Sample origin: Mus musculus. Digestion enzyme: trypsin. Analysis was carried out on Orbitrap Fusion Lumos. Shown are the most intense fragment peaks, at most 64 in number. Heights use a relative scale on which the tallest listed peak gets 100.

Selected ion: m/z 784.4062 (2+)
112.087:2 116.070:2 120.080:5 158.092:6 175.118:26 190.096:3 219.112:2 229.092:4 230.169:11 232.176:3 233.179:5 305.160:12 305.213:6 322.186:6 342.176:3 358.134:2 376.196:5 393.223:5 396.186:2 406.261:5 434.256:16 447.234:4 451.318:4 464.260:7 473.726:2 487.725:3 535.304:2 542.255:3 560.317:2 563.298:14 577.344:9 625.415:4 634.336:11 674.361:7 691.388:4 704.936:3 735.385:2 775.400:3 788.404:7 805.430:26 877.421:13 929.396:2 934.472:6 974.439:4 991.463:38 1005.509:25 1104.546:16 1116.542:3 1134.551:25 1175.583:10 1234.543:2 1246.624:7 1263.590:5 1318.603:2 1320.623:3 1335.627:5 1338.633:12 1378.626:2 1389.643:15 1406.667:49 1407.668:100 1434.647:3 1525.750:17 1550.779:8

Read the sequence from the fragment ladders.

The precursor has m/z 784.4062 and charge 2+, which gives a neutral mass of 1566.798 Da.

y ladder as read from the C-terminus, with water plus a proton (19.018) as the base:
y1 175.118: +156.100 = R
y2 322.186: +147.068 = F
y3 393.223: +71.037 = A
y4 464.260: +71.037 = A
y5 577.344: +113.084 = L/I
y6 691.388: +114.044 = N
y7 805.430: +114.042 = N
y8 934.472: +129.042 = E
y9 1005.509: +71.037 = A
y10 1134.551: +129.042 = E
Remaining mass between the last y ion and MH+: 433.25 = E with the terminal +304.21

b ions, from the N-terminus, starting at a proton (1.007):
b1 434.256: +433.249 = E with the terminal +304.21
b2 563.298: +129.042 = E
b3 634.336: +71.038 = A
b5 877.421: +243.085 = a gap that could be D + Q, or E + N, or G + W
b6 991.463: +114.042 = N
b7 1104.546: +113.083 = L/I
b8 1175.583: +71.037 = A
b9 1246.624: +71.041 = A
From: last b ion; to: whole peptide (MH+ - H2O); difference: 303.17 = a gap that could be F + R

The assignment is (tmtpro)-EEAENNLAAFR, and calculation gives its mass as 1566.796 Da. Note that the steps do not separate L from I.

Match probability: 0.99
Matched peaks:
112.087 imm(R-NH3)
120.080 imm(F)
158.092 y1-NH3
175.118 y1
219.112 int(AF)
229.092 int(NN)
305.160 y2-NH3
305.213 whole tag
322.186 y2
342.176 int(NNL)
358.134 int(ENN)
376.196 y3-NH3
393.223 y3
406.261 a1
434.256 b1
447.234 y4-NH3
464.260 y4
535.304 a2
560.317 y5-NH3
563.298 b2
577.344 y5
634.336 b3
674.361 y6-NH3
691.388 y6
775.400 prec-H2O^2+
788.404 y7-NH3
805.430 y7
877.421 b5
934.472 y8
974.439 b6-NH3
991.463 b6
1005.509 y9
1104.546 b7
1116.542 y10-H2O
1134.551 y10
1175.583 b8
1246.624 b9